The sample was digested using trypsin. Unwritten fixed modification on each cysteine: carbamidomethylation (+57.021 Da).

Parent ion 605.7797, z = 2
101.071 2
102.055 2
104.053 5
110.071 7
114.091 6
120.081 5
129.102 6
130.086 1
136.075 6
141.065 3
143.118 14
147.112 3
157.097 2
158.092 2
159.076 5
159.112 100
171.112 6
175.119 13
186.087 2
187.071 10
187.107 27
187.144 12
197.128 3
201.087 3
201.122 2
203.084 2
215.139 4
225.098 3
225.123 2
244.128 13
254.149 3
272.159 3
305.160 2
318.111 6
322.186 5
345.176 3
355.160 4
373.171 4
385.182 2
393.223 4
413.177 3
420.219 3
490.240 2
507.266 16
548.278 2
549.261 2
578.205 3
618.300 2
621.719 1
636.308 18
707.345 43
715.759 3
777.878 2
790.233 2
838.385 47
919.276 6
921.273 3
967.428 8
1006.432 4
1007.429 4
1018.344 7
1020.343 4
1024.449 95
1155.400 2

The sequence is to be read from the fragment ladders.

The precursor sits at m/z 605.7797 with charge 2+, so the neutral mass is 1209.545 Da.

y series read C-terminus first; origin at water plus a proton (19.018):
y1 175.119: +156.101 = R
y2 322.186: +147.067 = F
y3 393.223: +71.037 = A
y4 507.266: +114.043 = N
y5 636.308: +129.042 = E
y6 707.345: +71.037 = A
y7 838.385: +131.040 = M
y8 967.428: +129.043 = E
y9 1024.449: +57.021 = G
Going from the last y ion to the whole peptide (MH+): 186.10 = possibly S + V (order not shown)

Reading the b ions from the N-terminus, with a proton (1.007) as the start:
b2 187.107: +186.100 = possibly S + V (order not shown)
b3 244.128: +57.021 = G
b4 373.171: +129.043 = E

So far the sequence reads [gap 186.100]GEMAENAFR, with masses in place of the unread parts.

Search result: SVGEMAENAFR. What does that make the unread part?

186.100: SV, 186.100 by calculation
Total: 1209.545 Da calculated, 1209.545 Da from the precursor.

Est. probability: 0.99
Marked peaks: 159.11 (a2), 1024.45 (y9), 838.39 (y7), 707.35 (y6), 187.11 (b2), 636.31 (y5), 507.27 (y4), 175.12 (y1), 244.13 (b3), 187.07 (int. GE), 967.43 (y8), 129.10 (int. VG-CO), 318.11 (int. GEM), 120.08 (imm F), 104.05 (imm M), 322.19 (y2), 159.08 (int. GE-CO), 373.17 (b4), 393.22 (y3), 1007.43 (y9-NH3), 355.16 (b4-H2O), 1006.43 (y9-H2O), 345.18 (a4), 201.09 (int. AE), 490.24 (y4-NH3), 203.08 (int. MA), 102.06 (imm E), 158.09 (y1-NH3), 157.10 (int. VG), 618.30 (y5-H2O), 305.16 (y2-NH3), 186.09 (int. NA)